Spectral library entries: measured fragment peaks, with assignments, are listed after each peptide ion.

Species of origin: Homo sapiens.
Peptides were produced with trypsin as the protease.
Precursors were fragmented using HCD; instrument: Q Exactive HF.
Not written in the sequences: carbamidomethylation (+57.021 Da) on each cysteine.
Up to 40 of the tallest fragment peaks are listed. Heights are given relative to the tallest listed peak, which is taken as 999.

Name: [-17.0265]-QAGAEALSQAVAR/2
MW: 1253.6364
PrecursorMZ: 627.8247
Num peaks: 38
120.08 188
128.11 188
129.07 38
129.10 247
130.09 47
136.08 269
143.12 38
145.30 60
145.34 73
145.39 36
147.11 90
155.08 64 a(2)
171.11 81
173.13 164
175.12 240 y(1)
183.08 37 b(2)
183.15 67
201.09 44
201.12 82
211.14 46
212.10 53 a(3)
242.15 44 AVA internal
244.17 54
246.16 81 y(2)
283.14 58 a(4)
303.05 999
311.14 187 b(4)
413.79 89
413.83 53
440.18 172 b(5)
540.49 80
581.39 169
631.35 477 y(6)
744.43 228 y(7)
815.47 220 y(8)
825.38 67
944.51 186 y(9)
997.43 72
Estimated probability: 99%

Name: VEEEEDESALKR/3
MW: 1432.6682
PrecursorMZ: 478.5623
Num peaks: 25
129.10 551
130.09 97
145.25 192
145.26 117
145.31 503
145.36 248
175.12 667 y(1)
195.08 121
201.12 999 a(2)
213.09 151
229.12 225 b(2)
241.08 571 EE-H2O internal
259.09 235 EE internal
299.06 176
303.21 171 y(2)
326.90 156
413.74 321
416.30 218 y(3)
574.37 314 y(5)
581.21 305
594.28 179 y(10)-H2O 2+
703.41 309 y(6)
818.44 734 y(7)
947.47 265 y(8)
1076.52 263 y(9)
Estimated probability: 99%